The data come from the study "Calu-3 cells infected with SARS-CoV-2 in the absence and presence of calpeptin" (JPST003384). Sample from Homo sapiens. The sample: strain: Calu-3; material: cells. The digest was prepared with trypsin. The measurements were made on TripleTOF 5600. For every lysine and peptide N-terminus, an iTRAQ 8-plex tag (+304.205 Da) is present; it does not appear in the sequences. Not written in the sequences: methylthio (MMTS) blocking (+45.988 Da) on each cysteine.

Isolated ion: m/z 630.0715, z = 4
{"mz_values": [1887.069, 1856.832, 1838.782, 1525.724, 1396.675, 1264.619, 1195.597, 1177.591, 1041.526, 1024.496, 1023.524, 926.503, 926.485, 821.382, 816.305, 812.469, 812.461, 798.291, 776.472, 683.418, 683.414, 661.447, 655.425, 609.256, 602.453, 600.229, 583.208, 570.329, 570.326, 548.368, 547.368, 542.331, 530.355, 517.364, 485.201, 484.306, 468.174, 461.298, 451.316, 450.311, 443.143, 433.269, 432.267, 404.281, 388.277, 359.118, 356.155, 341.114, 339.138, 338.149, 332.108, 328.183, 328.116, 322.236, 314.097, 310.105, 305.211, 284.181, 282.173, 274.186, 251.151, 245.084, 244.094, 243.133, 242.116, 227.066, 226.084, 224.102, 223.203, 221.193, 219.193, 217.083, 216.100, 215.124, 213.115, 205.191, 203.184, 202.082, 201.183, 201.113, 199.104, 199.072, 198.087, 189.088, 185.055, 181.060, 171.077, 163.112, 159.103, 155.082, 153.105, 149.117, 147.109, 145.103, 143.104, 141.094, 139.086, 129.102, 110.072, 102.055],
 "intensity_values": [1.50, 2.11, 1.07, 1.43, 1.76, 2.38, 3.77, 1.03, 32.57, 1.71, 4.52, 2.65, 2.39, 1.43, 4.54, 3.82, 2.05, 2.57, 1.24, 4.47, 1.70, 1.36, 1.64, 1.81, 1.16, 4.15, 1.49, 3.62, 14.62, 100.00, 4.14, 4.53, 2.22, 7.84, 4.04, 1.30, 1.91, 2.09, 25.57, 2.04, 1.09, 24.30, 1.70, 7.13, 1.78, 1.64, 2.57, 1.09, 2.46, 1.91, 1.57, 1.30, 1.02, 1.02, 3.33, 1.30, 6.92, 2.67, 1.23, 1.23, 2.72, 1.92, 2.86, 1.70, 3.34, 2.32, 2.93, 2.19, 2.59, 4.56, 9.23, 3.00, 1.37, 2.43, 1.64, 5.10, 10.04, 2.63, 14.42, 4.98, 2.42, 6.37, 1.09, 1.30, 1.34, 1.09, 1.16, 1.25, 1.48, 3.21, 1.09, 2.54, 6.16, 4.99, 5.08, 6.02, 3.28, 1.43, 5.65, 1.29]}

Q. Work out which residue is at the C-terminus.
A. K, lysine.

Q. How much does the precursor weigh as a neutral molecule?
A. Subtract 1.00728 from the m/z and multiply the result by 4: 2516.257 Da.

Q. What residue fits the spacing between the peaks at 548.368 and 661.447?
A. Gap of 113.079 observed, consistent with residue mass 113.084 for leucine or isoleucine (L/I).

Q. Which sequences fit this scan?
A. QHLENDPGSNEDTDIPK
Estimated confidence: secure, 99%
Could also be: n/a

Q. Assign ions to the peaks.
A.
451.316	y1
548.368	y2
661.447	y3
776.472	y4
433.269	b1
570.329	b2
683.414	b3
812.461	b4
926.503	b5
1041.526	b6
1195.597	b8
1396.675	b10
1525.724	b11
1856.832	b14
1023.524	b6-18
1024.496	b6-17
1177.591	b8-18
1264.619	b9-18
1838.782	b14-18
542.331	a2
655.425	a3
155.082	PG internal
189.088	DT-28 internal
199.072	DT-18 internal
202.082	SN internal
217.083	DT internal
226.084	EN-18 internal
243.133	LE internal
244.094	EN internal
251.151	HL internal
314.097	DTD-18 internal
332.108	DTD internal
356.155	PGSN internal
359.118	END internal
485.201	PGSNE internal
600.229	PGSNED internal
102.055	E immonium
110.072	H immonium
305.211	tag ion

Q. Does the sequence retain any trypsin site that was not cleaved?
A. None were missed.

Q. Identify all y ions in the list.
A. y1, y2, y3 and y4.

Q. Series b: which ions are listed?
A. b1, b2, b3, b4, b5, b6, b8, b10, b11 and b14.